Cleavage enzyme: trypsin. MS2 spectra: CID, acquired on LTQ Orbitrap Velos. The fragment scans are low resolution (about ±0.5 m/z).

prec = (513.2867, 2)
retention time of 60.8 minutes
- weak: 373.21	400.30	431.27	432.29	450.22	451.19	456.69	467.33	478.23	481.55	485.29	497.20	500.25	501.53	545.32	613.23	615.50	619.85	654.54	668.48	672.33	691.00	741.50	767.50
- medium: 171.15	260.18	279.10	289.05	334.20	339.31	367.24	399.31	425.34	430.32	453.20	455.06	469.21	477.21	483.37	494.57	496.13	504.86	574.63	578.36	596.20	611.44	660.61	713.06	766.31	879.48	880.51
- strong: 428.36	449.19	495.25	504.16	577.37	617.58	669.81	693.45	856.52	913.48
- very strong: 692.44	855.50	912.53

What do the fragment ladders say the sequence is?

In neutral form, the 2+ precursor at m/z 513.2867 has a mass of 1024.559 Da.

y ladder, read from the C-terminal end, beginning with water plus a proton (19.018):
y2 260.18: +241.16 = a mass that would fit K/Q + L/I
y3 373.21: +113.03 = L/I
y4 430.32: +57.11 = G
y5 577.37: +147.05 = F
y6 692.44: +115.07 = D
y7 855.50: +163.06 = Y
y8 912.53: +57.03 = G
Remainder from the last y ion to MH+: 113.04 = L/I

The b series is read from the N-terminus and starts from a proton (1.007):
b2 171.15: +170.14 = a mass that would fit A + V, or G + L/I
b3 334.20: +163.05 = Y
b4 449.19: +114.99 = D
b5 596.20: +147.01 = F
b7 766.31: +170.11 = a mass that would fit A + V, or G + L/I
b8 879.48: +113.17 = L/I
Subtracting water and the last b ion from MH+: 128.08 = K/Q

Peptide match LGYDFGLLK; calc. mass 1024.559 Da. These steps cannot tell L from I or K from Q.

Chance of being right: 99%
Peak annotations:
ion	m/z
b2	171.15
y2	260.18
b3	334.20
y3	373.21
y7++	428.36
y4	430.32
b4	449.19
b4 isotope	450.22
p-H2O++	504.16
y5	577.37
y5 isotope	578.36
b5	596.20
y6	692.44
y6 isotope	693.45
b7	766.31
b7 isotope	767.50
y7	855.50
y7 isotope	856.52
b8	879.48
b8 isotope	880.51
y8	912.53
y8 isotope	913.48